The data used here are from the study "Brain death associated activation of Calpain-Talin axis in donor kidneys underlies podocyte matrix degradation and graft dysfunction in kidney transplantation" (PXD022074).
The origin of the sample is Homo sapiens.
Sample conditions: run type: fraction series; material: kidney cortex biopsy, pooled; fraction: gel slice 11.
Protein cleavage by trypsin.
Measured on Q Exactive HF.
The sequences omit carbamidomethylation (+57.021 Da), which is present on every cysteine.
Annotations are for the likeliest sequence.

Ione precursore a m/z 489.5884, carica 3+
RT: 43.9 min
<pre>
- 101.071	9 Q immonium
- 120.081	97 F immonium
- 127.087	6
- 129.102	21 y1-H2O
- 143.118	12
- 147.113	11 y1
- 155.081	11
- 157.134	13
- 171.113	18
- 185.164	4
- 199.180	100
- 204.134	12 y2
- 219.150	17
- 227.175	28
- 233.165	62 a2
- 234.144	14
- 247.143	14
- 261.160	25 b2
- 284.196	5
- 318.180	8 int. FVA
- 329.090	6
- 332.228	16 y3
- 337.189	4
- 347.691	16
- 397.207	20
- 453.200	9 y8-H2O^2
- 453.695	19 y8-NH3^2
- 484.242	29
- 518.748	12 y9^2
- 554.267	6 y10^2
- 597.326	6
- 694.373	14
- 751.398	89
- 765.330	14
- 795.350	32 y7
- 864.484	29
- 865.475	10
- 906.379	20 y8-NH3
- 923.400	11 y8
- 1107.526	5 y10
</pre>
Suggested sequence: LFVALQGCMDKGK - firm
PTMs: only the fixed ones; Chemical formula: C64H107N17O18S2; Calculated monoisotopic mass: 1465.7421 Da; Matched intensity: 44%; Bond coverage: 8 of 12; From protein: Very long-chain specific acyl-CoA dehydrogenase, mitochondrial (ACADVL, P49748); Organism: Homo sapiens; Precursor neutral mass: 1465.743 Da
Probably mixed in: ILGPLSYSK (2+, m/z 489.29): 227.18 b2, 234.14 y2, 284.20 b3, 397.21 y3, 484.24 y4, 597.33 y5, 694.37 y6, 751.40 y7, 864.48 y8